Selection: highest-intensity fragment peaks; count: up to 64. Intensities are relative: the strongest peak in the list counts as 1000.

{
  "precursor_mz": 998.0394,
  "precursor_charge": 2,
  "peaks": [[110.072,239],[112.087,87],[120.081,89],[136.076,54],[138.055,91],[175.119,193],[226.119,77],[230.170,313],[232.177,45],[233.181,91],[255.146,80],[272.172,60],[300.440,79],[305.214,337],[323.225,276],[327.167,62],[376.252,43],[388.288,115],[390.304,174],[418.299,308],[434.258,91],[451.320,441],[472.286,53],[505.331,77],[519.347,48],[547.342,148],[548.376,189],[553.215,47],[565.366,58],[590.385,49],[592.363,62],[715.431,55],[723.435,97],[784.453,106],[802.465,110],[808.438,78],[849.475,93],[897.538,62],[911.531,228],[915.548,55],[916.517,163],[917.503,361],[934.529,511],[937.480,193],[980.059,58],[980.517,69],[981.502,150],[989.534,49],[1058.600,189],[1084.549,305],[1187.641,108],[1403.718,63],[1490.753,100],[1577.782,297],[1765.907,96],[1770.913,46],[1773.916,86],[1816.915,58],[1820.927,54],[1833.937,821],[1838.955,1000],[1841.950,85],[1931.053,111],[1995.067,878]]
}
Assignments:
- precursor, 1995.067
- tag ion, 305.214
- b1, 418.299
- b7, 1084.549
- y14, 1577.782
- y8, 911.531
- b6, 937.480
- y1, 175.119
- y9, 1058.600
- a1, 390.304
- y10, 1187.641
- y13, 1490.753
- immonium F, 120.081
- immonium R-NH3, 112.087
- y2-NH3, 255.146
- b5, 808.438
- b2, 505.331
- y12, 1403.718
- b3, 592.363
- int. PQT, 327.167
- y2, 272.172
- y4, 472.286
- precursor-NH3++, 989.534
First choice: [TMTpro]-LSSSEEFPQTLSLPR
How sure: high
Modifications: a TMTpro tag on the N-terminus | Molecular formula: C82[13C]7H144N20[15N]2O29 | Calculated mass: 1994.0645 Da | Precursor mass error: -0.1 ppm | Matched intensity: 38% | Backbone bonds with an ion: 9 of 14 | Organism: Homo sapiens | Stretches of unproven order: S4-E5, P8-L11, S12-L13

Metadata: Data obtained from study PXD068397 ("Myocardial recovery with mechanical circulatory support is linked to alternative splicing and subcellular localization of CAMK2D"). The biological source of the sample is Homo sapiens. The proteins had been digested by trypsin. Mass spectrometer used: Q Exactive HF-X. The peak lists were processed by MaxQuant, which moves fragments of known charge to their 1+ m/z.